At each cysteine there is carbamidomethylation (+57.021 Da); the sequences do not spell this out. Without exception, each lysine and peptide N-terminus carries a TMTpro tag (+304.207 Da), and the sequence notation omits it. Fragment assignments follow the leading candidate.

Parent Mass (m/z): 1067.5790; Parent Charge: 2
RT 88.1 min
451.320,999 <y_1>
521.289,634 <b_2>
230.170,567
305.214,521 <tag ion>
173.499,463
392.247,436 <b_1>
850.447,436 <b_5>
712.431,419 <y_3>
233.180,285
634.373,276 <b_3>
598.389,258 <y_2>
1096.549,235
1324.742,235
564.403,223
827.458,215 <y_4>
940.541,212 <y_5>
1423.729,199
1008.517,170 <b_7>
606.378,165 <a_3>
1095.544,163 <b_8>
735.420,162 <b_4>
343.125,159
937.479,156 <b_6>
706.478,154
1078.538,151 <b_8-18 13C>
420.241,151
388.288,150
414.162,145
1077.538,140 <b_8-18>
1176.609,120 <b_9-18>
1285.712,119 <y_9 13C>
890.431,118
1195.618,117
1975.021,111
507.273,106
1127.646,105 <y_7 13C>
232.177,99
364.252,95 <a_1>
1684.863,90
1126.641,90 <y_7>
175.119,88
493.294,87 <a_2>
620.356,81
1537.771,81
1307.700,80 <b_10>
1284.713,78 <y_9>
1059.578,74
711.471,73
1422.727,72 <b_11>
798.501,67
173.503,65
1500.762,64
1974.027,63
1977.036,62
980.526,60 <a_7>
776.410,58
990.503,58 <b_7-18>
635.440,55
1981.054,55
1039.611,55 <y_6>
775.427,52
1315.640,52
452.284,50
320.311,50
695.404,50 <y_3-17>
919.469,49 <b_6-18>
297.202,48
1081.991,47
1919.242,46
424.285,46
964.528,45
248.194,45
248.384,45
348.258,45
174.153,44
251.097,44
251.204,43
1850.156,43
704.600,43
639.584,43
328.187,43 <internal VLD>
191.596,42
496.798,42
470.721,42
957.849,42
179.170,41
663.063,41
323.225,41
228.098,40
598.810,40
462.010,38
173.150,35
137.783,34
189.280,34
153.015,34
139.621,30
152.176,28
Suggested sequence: SELTDSASVLDNFK
Est. probability: 0.99
Monoisotopic mass: 2133.1451 Da
Precursor mass error: -0.8 ppm
Share of listed intensity explained: 53%
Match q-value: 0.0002
Residues the ladder does not order: none
Probable co-eluting peptide: DSISSYETQIAALK/2 at m/z 1067.60, with b_2 507.273, y_2 564.403, b_3 620.356, y_3 635.440, y_4 706.478, b_9 1315.640

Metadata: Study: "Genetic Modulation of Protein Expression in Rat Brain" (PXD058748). The sample analysed here came from Rattus norvegicus. Conditions of this sample: material: whole brain. Proteins were proteolysed with trypsin. Fragmentation was carried out by HCD, with Orbitrap Fusion as the instrument.